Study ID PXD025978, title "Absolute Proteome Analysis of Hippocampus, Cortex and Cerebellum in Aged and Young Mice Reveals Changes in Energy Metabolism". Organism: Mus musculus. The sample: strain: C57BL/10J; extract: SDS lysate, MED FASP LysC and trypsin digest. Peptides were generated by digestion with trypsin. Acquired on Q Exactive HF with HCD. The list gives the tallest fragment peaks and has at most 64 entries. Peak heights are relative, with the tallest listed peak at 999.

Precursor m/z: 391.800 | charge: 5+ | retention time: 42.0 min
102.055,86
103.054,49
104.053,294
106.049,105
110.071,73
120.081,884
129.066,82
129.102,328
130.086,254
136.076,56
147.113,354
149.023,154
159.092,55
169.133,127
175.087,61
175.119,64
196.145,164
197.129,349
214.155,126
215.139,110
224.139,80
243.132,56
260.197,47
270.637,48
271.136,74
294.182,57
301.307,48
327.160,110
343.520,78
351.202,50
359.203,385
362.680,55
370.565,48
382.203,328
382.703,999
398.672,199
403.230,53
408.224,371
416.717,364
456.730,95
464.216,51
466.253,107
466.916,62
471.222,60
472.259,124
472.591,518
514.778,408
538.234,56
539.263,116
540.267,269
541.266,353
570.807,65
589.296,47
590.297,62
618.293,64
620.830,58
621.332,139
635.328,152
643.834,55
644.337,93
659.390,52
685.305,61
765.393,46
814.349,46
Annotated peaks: 175.119 (y1+ +R), 359.203 (y6++), 416.717 (y7++ +D), 466.253 (y8++ +V), 514.778 (y9++ +P), 343.520 (y9+++), 243.132 (b2+ +LE), 464.216 (b7++), 215.139 (a2+), 538.234 (int. ERHD), 102.055 (imm(E)), 110.071 (imm(H)), 120.081 (imm(F))
Assignment: LEFERHDPVDGRISER
Certainty: very likely, 90%
Alternatives: -
Modifications: none
Elemental formula: C83H131N27O28
Calculated mass: 1953.9657 Da
Share of listed intensity explained: 26%
Order taken from the database: L1-E2, F3-D7, G11-E15